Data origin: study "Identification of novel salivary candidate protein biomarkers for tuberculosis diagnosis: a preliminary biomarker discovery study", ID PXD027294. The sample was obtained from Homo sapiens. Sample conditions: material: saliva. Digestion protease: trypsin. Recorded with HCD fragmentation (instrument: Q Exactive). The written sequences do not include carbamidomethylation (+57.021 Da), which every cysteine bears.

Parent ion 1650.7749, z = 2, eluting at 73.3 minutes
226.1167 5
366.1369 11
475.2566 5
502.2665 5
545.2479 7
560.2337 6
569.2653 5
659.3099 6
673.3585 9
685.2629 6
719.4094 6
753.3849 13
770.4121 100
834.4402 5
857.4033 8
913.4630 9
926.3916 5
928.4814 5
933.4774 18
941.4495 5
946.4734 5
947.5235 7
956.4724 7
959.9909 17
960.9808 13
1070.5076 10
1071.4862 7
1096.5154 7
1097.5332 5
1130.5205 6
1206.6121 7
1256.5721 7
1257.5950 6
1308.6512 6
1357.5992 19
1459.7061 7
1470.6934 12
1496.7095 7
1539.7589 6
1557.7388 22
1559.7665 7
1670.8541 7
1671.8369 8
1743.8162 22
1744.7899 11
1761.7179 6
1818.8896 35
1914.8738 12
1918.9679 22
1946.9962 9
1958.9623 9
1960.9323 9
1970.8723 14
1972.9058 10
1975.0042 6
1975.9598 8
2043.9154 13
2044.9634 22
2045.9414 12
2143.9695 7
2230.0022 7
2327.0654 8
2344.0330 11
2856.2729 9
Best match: SPIFGPEEVN(deam)SVEGNSVSITCYYPPTSVNR
Confidence: 0.90
PTMs: deamidation on N10
Formula: C144H218N36O51S
Calculated mass: 3299.5292 Da
Error: +1.8 ppm
Explained intensity: 47%
Cleavages seen: 15 of 29
Order not shown by the fragments: S1-F4, P6-E8, S11-V12, G14-V17, C21-Y22, P25-T26, S27-R30
Fragment annotation: y4 = 475.2566; b5 = 502.2665; y6 = 673.3585; y7-17 = 753.3849; y7 = 770.4121; b8 = 857.4033; y8 = 933.4774; b9 = 956.4724; b10 = 1071.4862; y10 = 1256.5721; b12 = 1257.5950; y11 = 1357.5992; y12 = 1470.6934; y13 = 1557.7388; b17 = 1743.8162; y17 = 1914.8738; y18 = 2043.9154; b20 = 2044.9634; y20 = 2230.0022; y21-18 = 2327.0654; y26 = 2856.2729